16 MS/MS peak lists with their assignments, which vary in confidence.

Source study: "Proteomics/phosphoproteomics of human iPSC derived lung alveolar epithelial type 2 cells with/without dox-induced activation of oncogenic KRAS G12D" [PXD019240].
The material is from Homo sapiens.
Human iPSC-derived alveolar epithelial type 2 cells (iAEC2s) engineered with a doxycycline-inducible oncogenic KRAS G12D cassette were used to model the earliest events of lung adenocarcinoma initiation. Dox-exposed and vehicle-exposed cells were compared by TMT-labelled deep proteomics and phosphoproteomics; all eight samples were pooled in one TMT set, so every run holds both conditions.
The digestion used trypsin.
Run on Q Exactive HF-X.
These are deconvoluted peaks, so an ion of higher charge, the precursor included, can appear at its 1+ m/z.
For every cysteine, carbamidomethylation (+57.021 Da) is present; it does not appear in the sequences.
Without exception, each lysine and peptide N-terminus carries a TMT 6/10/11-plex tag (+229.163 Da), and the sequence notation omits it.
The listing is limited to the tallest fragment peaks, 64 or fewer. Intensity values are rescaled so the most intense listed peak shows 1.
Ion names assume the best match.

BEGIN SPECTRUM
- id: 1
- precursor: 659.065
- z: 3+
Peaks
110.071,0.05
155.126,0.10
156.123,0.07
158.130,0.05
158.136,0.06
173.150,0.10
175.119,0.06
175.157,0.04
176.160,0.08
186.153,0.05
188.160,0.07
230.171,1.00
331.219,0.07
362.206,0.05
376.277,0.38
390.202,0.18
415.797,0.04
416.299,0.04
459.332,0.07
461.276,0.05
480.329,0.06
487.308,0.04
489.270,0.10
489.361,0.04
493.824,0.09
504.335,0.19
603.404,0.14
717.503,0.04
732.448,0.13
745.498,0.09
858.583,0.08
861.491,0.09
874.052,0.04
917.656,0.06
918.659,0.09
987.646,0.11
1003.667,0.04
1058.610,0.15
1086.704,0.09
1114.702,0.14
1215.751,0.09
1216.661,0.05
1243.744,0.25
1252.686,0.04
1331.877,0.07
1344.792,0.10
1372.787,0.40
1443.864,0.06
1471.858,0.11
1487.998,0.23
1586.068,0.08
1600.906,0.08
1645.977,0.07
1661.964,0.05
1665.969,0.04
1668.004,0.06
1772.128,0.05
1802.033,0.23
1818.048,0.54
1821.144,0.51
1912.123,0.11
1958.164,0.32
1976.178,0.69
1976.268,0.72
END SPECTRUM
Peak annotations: 376.277 -> y1+ +K, 504.335 -> y2+ +Q, 603.404 -> y3+ +V, 732.448 -> y4+ +E, 861.491 -> y5+ +E, 331.219 -> b1+ +T, 745.498 -> b3+ +GK, 858.583 -> b4+ +L, 493.824 -> b5++ +Q, 1114.702 -> b6+ +Q, 1243.744 -> b7+ +E, 1372.787 -> b8+ +E, 1471.858 -> b9+ +V, 487.308 -> y2-NH3+, 717.503 -> a3+, 1086.704 -> a6+, 1215.751 -> a7+, 1344.792 -> a8+, 1443.864 -> a9+, 230.171 -> tag ion
Sequences that fit:
- TGKLQQEEVQK: 99%
Formula: C78[13C]12H154N19[15N]3O26; Bonds covered: 9 of 10

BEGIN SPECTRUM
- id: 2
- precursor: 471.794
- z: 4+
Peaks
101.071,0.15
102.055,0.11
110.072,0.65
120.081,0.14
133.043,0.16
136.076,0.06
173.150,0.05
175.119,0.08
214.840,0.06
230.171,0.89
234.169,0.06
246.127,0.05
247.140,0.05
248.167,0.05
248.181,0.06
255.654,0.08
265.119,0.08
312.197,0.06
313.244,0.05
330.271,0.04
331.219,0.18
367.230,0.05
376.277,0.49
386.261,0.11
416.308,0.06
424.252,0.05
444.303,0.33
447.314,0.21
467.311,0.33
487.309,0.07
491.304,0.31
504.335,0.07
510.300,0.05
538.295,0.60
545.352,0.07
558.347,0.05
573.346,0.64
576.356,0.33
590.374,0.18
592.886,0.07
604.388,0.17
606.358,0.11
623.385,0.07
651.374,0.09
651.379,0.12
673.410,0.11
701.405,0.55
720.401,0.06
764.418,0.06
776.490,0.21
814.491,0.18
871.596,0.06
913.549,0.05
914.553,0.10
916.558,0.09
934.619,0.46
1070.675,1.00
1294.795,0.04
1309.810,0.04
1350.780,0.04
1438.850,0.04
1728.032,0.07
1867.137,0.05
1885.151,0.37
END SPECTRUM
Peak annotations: 376.277 -> y1+ +K, 447.314 -> y2+ +A, 576.356 -> y3+ +E, 467.311 -> y4++ +K, 1070.675 -> y5+ +H, 331.219 -> b1+ +T, 444.303 -> b2+ +I, 573.346 -> b3+ +E, 701.405 -> b4+ +Q, 814.491 -> b5+ +I, 558.347 -> y3-H2O+, 1294.795 -> y7-NH3+, 416.308 -> a2+, 545.352 -> a3+, 673.410 -> a4+, 487.309 -> internal KE, 101.071 -> imm(Q), 102.055 -> imm(E), 110.072 -> imm(H), 230.171 -> tag ion
Sequences that fit:
- TIEQIHKEAK: 99%
Formula: C76[13C]12H149N18[15N]3O23; Bonds covered: 9 of 9

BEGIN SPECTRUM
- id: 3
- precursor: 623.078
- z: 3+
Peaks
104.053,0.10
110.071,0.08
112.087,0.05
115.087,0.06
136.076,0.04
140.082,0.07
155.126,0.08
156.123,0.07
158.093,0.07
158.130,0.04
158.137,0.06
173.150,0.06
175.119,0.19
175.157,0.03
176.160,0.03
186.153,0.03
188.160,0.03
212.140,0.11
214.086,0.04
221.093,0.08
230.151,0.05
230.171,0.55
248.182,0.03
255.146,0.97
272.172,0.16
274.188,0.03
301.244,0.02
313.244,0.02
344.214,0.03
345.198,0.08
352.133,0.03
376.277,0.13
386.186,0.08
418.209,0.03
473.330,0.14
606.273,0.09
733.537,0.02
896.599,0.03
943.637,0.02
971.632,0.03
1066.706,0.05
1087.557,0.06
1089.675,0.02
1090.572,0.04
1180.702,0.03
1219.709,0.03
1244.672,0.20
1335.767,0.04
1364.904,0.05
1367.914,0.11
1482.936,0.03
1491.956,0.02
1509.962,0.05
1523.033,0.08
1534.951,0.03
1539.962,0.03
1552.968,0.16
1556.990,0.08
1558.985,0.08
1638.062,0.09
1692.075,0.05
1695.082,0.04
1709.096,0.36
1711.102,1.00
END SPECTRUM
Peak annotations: 376.277 -> y1+ +K, 733.537 -> y2+ +K, 896.599 -> y3+ +Y, 1066.706 -> y5+ +GL, 1523.033 -> y7+ +VK, 345.198 -> b1+ +D, 971.632 -> b5+, 1491.956 -> b7+ +YK, 943.637 -> a5+, 136.076 -> imm(Y), 230.171 -> tag ion
Sequences that fit:
- DVKGLYKK: 90%
Formula: C76[13C]16H155N15[15N]4O20; Bonds covered: 5 of 7

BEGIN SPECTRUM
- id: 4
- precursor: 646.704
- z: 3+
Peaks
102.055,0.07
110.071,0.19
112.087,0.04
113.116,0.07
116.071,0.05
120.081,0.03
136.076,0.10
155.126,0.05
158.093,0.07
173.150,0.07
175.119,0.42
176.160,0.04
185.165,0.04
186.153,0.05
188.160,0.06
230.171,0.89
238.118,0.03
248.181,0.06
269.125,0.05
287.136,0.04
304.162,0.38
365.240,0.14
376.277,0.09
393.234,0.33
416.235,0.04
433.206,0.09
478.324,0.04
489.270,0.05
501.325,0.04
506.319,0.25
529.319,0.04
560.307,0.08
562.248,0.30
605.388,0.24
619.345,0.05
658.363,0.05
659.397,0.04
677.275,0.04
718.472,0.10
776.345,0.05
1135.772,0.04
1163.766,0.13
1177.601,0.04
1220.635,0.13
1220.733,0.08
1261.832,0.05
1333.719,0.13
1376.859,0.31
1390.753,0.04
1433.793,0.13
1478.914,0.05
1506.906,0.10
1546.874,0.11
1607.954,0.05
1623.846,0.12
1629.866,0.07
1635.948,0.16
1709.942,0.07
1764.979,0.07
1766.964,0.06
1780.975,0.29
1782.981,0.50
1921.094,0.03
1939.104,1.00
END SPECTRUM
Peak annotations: 175.119 -> y1+ +R, 304.162 -> y2+ +E, 433.206 -> y3+ +E, 562.248 -> y4+ +E, 677.275 -> y5+ +D, 776.345 -> y6+ +V, 1220.635 -> y8+ +SK, 1333.719 -> y9+ +I, 393.234 -> b1+ +Y, 506.319 -> b2+ +I, 605.388 -> b3+ +V, 718.472 -> b4+ +I, 1261.832 -> b7+ +SKV, 1376.859 -> b8+ +D, 158.093 -> y1-NH3+, 287.136 -> y2-NH3+, 658.363 -> y9-H2O++, 365.240 -> a1+, 478.324 -> a2+, 659.397 -> internal SKVD, 102.055 -> imm(E), 112.087 -> imm(R-NH3), 136.076 -> imm(Y), 230.171 -> tag ion
Sequences that fit:
- YIVISKVDEEER: 99%
Formula: C81[13C]8H146N18[15N]2O27; Bonds covered: 10 of 11

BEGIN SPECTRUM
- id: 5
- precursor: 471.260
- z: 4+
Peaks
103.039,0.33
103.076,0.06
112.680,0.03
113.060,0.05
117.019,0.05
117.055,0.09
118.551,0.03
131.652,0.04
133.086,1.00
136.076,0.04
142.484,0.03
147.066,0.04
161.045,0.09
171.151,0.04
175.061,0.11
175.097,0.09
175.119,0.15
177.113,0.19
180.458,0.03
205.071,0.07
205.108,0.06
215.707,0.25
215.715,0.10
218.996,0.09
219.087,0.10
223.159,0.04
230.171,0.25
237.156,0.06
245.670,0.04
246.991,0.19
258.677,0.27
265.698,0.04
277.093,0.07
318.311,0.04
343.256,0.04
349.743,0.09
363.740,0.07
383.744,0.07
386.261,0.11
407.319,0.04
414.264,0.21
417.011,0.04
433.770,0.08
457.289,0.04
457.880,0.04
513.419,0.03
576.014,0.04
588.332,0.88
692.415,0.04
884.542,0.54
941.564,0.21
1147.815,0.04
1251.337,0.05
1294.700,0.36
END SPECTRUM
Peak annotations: 175.119 -> y1+ +R, 383.744 -> y4++ +AYK, 1294.700 -> y10+, 237.156 -> b2++ +RS, 588.332 -> b3+ +D, 136.076 -> imm(Y), 230.171 -> tag ion
Sequences that fit:
- RSDPGTSGEAYKR: 90%
Formula: C74[13C]8H134N22[15N]2O26; Bonds covered: 4 of 12

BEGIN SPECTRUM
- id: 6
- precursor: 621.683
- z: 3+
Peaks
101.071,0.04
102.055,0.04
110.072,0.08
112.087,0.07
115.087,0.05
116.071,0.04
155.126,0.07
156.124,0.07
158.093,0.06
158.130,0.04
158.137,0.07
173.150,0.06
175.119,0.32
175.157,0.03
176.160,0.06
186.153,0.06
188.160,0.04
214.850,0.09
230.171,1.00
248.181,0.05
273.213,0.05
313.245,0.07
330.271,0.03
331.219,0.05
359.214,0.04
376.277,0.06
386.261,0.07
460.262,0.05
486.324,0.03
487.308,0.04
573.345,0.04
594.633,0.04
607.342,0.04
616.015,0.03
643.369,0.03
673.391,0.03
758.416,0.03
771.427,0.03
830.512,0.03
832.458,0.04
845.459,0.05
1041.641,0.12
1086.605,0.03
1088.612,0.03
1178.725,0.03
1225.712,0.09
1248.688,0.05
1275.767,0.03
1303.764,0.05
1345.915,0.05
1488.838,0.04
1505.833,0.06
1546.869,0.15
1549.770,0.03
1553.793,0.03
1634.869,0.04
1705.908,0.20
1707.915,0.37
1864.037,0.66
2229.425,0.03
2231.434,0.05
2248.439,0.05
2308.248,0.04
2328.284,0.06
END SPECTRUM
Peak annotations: 175.119 -> y1+ +R, 359.214 -> b1+ +E, 460.262 -> b2+ +T, 573.345 -> b3+ +I, 832.458 -> b6+ +STA, 1303.764 -> b8+ +NK, 1488.838 -> b10+ +AN, 158.093 -> y1-NH3+, 331.219 -> a1+, 1275.767 -> a8+, 616.015 -> p-NH3+++, 102.055 -> imm(E), 112.087 -> imm(R-NH3), 230.171 -> tag ion
Sequences that fit:
- ETISTANKANAER: 90%
Formula: C72[13C]8H137N21[15N]2O27; Bonds covered: 7 of 12

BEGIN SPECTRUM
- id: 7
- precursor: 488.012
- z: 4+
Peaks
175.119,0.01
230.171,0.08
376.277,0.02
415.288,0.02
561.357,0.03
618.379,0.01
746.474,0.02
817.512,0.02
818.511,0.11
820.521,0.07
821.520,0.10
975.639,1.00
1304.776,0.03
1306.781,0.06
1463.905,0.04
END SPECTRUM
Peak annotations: 175.119 -> y1+ +R, 817.512 -> y4+ +EKR, 230.171 -> tag ion
Sequences that fit:
- AQCEDDLAEKRR: 60%
- other: 40%

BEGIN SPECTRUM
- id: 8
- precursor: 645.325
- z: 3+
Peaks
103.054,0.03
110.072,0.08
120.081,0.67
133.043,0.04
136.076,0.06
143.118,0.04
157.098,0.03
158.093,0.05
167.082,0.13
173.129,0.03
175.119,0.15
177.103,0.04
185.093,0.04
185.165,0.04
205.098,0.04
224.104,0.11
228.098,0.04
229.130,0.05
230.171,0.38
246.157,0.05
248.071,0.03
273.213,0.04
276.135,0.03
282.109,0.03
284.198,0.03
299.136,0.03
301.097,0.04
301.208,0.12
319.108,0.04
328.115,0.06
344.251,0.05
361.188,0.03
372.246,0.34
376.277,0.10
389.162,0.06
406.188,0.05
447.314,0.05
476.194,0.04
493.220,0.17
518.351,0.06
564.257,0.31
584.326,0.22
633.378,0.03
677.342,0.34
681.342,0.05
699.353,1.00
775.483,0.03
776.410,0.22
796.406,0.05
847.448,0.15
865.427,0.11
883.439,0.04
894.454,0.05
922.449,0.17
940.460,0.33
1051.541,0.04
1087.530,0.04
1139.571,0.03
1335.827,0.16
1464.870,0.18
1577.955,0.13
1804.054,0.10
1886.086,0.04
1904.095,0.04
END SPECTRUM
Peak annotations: 175.119 -> y1+ +R, 246.157 -> y2+ +A, 406.188 -> y3+ +C, 493.220 -> y4+ +S, 564.257 -> y5+ +A, 677.342 -> y6+ +L, 776.410 -> y7+ +V, 847.448 -> y8+ +A, 1051.541 -> y10+ +GF, 301.208 -> b1+ +A, 372.246 -> b2+ +A, 584.326 -> b4+ +PD, 699.353 -> b5+ +D, 796.406 -> b6+ +P, 883.439 -> b7+ +S, 940.460 -> b8+ +G, 1087.530 -> b9+ +F, 158.093 -> y1-NH3+, 229.130 -> y2-NH3+, 389.162 -> y3-NH3+, 476.194 -> y4-NH3+, 681.342 -> b5-H2O+, 865.427 -> b7-H2O+, 922.449 -> b8-H2O+, 273.213 -> a1+, 344.251 -> a2+, 157.098 -> internal PS-CO, 167.082 -> internal PS-H2O, 177.103 -> internal GF-CO, 185.093 -> internal PS, 205.098 -> internal GF, 248.071 -> internal SC, 276.135 -> internal GFA, 284.198 -> internal AVL, 301.097 -> internal ASC-H2O, 319.108 -> internal ASC, 328.115 -> internal PDD, 120.081 -> imm(F), 133.043 -> imm(C(cam)), 230.171 -> tag ion
Sequences that fit:
- AAPDDPSGFAVLASCAR: 99%
Formula: C80[13C]4H133N22[15N]O27S; Bonds covered: 15 of 16

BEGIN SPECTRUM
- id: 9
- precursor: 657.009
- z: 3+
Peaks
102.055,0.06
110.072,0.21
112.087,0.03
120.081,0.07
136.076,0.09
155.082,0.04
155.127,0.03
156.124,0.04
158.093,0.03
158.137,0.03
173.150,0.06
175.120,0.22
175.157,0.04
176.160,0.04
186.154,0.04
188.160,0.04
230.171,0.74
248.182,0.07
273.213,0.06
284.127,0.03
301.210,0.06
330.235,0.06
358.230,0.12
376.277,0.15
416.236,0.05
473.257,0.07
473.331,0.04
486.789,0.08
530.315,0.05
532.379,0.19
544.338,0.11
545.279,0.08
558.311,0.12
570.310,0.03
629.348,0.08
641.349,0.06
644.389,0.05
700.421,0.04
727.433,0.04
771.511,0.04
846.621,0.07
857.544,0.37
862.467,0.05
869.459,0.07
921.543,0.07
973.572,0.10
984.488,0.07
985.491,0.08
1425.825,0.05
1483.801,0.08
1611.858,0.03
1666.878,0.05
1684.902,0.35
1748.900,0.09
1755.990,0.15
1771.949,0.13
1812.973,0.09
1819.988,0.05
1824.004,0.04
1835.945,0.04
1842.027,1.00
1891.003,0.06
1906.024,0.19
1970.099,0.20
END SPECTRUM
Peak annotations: 175.120 -> y1+ +R, 532.379 -> y2+ +K, 921.543 -> y5+ +LM[+15.9949]E, 358.230 -> b1+ +Q, 558.311 -> b3+ +AE, 158.093 -> y1-NH3+, 857.544 -> y5-CH4SO+, 641.349 -> b4-CH4SO+, 869.459 -> b6-CH4SO+, 984.488 -> b7-CH4SO+, 330.235 -> a1+, 530.315 -> a3+, 102.055 -> imm(E), 112.087 -> imm(R-NH3), 230.171 -> tag ion, 985.491 -> b7-CH4SO+ isotope
Sequences that fit:
- QAEM[+15.9949]LDDLM[+15.9949]EKR: 90%
Formula: C76[13C]8H143N19[15N]2O28S2; Bonds covered: 5 of 11

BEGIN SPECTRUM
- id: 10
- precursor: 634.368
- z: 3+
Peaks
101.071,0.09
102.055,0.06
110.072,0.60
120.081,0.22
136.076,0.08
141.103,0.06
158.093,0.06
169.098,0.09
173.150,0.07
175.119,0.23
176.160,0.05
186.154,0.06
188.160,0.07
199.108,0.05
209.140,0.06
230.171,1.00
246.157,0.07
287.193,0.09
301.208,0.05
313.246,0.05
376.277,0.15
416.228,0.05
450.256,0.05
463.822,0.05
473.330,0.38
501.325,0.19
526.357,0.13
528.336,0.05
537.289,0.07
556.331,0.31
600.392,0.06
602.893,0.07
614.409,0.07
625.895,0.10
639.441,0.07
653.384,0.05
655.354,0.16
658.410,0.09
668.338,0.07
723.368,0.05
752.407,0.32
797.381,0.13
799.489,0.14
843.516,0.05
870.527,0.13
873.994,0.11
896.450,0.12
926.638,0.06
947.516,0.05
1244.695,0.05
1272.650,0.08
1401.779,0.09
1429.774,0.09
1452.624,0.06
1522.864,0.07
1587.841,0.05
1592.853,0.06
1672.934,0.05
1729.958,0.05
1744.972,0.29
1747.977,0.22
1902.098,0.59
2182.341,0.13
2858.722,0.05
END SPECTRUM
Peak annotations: 376.277 -> y1+ +K, 473.330 -> y2+ +P, 658.410 -> y4+ +GQ, 287.193 -> b1+ +G, 450.256 -> b2+ +Y, 537.289 -> b3+ +S, 723.368 -> b4+ +W, 101.071 -> imm(Q), 136.076 -> imm(Y), 230.171 -> tag ion
Sequences that fit:
- GYSWYKGQPK: 90%
Formula: C82[13C]12H140N17[15N]3O21; Bonds covered: 7 of 9

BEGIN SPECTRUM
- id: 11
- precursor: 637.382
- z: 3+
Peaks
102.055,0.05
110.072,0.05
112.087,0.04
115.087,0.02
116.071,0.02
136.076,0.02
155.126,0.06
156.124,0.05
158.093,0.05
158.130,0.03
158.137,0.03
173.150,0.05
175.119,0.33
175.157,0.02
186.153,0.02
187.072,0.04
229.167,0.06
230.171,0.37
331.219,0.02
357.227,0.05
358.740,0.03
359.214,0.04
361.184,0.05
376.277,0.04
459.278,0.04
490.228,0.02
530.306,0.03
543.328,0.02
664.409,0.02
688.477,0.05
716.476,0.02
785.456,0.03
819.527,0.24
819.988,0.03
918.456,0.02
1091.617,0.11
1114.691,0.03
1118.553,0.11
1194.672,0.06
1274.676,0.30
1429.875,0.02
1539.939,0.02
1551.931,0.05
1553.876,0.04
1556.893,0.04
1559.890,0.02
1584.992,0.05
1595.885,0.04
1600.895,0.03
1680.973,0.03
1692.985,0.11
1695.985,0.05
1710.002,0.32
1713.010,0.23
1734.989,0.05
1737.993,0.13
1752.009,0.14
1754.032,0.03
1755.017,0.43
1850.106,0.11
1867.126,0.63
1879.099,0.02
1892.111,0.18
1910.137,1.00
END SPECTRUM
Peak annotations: 175.119 -> y1+ +R, 819.527 -> y5+, 1194.672 -> y8+ +PYD, 1551.931 -> y9+ +K, 359.214 -> b1+ +E, 716.476 -> b2+ +K, 358.740 -> b2++, 1091.617 -> b5+ +PYD, 158.093 -> y1-NH3+, 357.227 -> y3-H2O+, 331.219 -> a1+, 688.477 -> a2+, 1910.137 -> p+, 102.055 -> imm(E), 112.087 -> imm(R-NH3), 136.076 -> imm(Y), 230.171 -> tag ion
Sequences that fit:
- EKPYDSKSLR: 90%
Formula: C77[13C]12H147N18[15N]3O24; Bonds covered: 4 of 9

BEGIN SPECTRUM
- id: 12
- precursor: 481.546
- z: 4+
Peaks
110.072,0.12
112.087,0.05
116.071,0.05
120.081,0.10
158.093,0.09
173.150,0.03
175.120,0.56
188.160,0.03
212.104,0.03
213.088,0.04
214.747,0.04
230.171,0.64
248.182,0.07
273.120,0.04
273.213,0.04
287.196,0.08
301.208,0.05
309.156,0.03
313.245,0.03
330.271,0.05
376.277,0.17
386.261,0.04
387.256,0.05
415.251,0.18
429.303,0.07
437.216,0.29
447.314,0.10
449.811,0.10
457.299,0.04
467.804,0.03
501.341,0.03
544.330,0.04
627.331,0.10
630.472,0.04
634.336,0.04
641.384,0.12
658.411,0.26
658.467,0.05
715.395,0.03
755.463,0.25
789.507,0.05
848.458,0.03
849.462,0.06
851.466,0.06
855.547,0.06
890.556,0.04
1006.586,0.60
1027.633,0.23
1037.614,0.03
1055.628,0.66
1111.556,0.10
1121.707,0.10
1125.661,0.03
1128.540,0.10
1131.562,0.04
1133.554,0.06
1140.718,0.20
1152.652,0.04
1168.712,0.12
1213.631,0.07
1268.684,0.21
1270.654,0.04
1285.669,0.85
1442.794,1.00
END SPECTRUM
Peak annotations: 376.277 -> y1+ +K, 447.314 -> y2+ +A, 658.411 -> y4+ +PN, 755.463 -> y5+ +P, 287.196 -> b1+ +G, 415.251 -> b2+ +Q, 627.331 -> b4+ +PD, 1055.628 -> b6+ +AK, 1168.712 -> b7+ +I, 429.303 -> y2-H2O+, 544.330 -> y3-NH3+, 641.384 -> y4-NH3+, 1037.614 -> b6-H2O+, 387.256 -> a2+, 1027.633 -> a6+, 1140.718 -> a7+, 309.156 -> internal PPN, 230.171 -> tag ion
Sequences that fit:
- GQPDAKIPPNAK: 99%
Formula: C78[13C]12H150N19[15N]3O23; Bonds covered: 8 of 11

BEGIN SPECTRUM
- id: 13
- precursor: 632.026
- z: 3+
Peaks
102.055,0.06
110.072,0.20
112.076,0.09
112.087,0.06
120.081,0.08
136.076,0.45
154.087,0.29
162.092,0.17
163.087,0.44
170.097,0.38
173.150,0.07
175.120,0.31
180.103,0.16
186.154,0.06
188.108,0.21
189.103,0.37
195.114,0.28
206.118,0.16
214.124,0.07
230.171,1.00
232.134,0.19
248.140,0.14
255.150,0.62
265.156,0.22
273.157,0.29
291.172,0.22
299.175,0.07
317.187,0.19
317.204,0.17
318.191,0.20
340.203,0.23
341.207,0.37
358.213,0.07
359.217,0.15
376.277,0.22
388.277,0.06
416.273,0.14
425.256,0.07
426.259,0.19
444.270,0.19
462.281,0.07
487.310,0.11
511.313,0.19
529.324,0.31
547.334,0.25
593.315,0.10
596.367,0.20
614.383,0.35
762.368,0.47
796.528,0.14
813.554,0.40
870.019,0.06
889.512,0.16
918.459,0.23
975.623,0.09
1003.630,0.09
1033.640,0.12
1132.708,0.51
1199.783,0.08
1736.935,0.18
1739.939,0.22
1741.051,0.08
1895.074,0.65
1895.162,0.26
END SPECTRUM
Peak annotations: 175.120 -> y1+ +R, 813.554 -> y5+, 1033.640 -> y7+ +GY, 1132.708 -> y8+ +V, 317.204 -> b1+ +S, 416.273 -> b2+ +V, 487.310 -> b3+ +A, 762.368 -> b5+ +CD, 918.459 -> b7+ +VG, 796.528 -> y5-NH3+, 388.277 -> a2+, 112.087 -> imm(R-NH3), 136.076 -> imm(Y), 230.171 -> tag ion
Sequences that fit:
- SVACDVGYPALKR: 99%
Formula: C78[13C]8H142N20[15N]2O23S; Bonds covered: 8 of 12

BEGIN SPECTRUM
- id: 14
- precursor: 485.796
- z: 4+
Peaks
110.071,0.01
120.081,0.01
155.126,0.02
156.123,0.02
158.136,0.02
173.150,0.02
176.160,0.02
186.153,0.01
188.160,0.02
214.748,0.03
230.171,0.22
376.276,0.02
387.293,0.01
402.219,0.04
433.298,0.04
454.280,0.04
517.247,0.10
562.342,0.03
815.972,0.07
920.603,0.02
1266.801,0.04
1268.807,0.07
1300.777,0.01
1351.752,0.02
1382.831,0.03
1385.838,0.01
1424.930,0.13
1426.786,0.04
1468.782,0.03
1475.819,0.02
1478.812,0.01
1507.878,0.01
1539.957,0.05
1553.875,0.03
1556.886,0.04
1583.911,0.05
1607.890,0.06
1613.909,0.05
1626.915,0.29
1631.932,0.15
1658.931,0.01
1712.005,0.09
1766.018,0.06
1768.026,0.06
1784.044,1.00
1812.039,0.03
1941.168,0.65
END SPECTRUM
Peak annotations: 376.276 -> y1+ +K, 433.298 -> y2+ +G, 562.342 -> y3+ +E, 402.219 -> b2+ +GD, 517.247 -> b3+ +D, 1507.878 -> b7+, 120.081 -> imm(F), 230.171 -> tag ion
Sequences that fit:
- GDDFKKEGK: 90%
Formula: C76[13C]16H150N16[15N]4O24; Bonds covered: 5 of 8

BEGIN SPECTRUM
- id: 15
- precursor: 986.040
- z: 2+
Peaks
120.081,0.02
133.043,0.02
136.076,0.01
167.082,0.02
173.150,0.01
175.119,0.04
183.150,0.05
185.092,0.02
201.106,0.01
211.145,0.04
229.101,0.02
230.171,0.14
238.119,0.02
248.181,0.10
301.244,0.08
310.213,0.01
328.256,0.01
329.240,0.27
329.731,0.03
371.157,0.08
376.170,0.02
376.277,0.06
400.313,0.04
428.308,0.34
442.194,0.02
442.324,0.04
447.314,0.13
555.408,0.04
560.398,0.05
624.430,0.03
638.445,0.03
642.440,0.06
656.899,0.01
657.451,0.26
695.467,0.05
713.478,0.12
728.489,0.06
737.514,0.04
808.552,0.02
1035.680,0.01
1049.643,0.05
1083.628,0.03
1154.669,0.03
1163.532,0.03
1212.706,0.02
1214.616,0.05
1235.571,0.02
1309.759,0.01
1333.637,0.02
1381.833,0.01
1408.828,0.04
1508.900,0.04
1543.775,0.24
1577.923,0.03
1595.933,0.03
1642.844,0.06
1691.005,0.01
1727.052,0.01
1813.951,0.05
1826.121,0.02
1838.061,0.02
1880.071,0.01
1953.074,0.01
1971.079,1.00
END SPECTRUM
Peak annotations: 175.119 -> y1+ +R, 1163.532 -> y10+, 1333.637 -> y12+ +VA, 1543.775 -> y14+ +PL, 1642.844 -> y15+ +V, 329.240 -> b1+ +V, 428.308 -> b2+ +V, 638.445 -> b4+ +PL, 737.514 -> b5+ +V, 808.552 -> b6+ +A, 1035.680 -> b9+ +GGI, 301.244 -> a1+, 400.313 -> a2+, 1971.079 -> p+, 310.213 -> internal VPL, 133.043 -> imm(C(cam)), 230.171 -> tag ion
Sequences that fit:
- VVPLVAGGICQCLAER: 90%
Formula: C82[13C]4H148N23[15N]O24S2; Bonds covered: 7 of 15

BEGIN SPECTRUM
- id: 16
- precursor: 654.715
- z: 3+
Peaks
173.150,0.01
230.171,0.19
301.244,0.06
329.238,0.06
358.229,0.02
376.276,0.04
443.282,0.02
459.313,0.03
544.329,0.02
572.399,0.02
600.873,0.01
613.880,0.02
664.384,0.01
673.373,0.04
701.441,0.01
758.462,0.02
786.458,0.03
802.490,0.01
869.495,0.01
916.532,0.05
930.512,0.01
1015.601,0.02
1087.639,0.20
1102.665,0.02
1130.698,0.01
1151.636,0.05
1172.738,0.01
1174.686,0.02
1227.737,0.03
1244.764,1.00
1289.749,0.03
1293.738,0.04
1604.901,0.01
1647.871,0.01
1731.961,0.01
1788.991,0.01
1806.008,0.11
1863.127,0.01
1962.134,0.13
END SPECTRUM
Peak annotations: 376.276 -> y1+ +K, 664.384 -> y5+, 1604.901 -> y11+, 358.229 -> b1+ +Q, 1962.134 -> p+, 230.171 -> tag ion
Sequences that fit:
- QYSGYLKGSGSK: 90%
Formula: C80[13C]12H147N18[15N]3O25; Bonds covered: 3 of 11